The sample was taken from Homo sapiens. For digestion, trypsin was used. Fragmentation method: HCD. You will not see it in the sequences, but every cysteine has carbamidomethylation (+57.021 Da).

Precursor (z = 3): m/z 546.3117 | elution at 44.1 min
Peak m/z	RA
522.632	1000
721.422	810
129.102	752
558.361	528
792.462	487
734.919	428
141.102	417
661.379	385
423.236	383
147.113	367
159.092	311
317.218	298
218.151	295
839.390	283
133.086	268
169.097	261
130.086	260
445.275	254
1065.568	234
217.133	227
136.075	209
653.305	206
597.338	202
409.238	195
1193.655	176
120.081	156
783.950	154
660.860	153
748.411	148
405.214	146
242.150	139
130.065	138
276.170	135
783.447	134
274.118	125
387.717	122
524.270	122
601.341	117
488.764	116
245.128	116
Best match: APFKKSWAYLQVAK (confident, 99%)
Mods: none
Formula: C80H121N19O18
Precursor error: -0.3 ppm
Bond coverage: 12 of 13
Protein: Tumor necrosis factor ligand superfamily member 8 (TNFSF8, P32971)
Location: 93-106
Organism: Homo sapiens
Fragment matches: 147.113 y1; 218.151 y2; 317.218 y3; 445.275 y4; 558.361 y5; 721.422 y6; 792.462 y7; 1065.568 y9; 1193.655 y10; 597.338 y10++; 661.379 y11++; 734.919 y12++; 783.447 y13++; 522.632 y13+++; 169.097 b2; 423.236 b7++; 660.860 b11++; 129.102 y1-H2O; 130.086 y1-NH3; 141.102 a2; 217.133 int PF-CO; 242.150 int LQ; 245.128 int PF; 274.118 int SW; 276.170 int FK; 405.214 int YLQ; 120.081 imm(F); 136.075 imm(Y); 159.092 imm(W); 783.950 y13++ isotope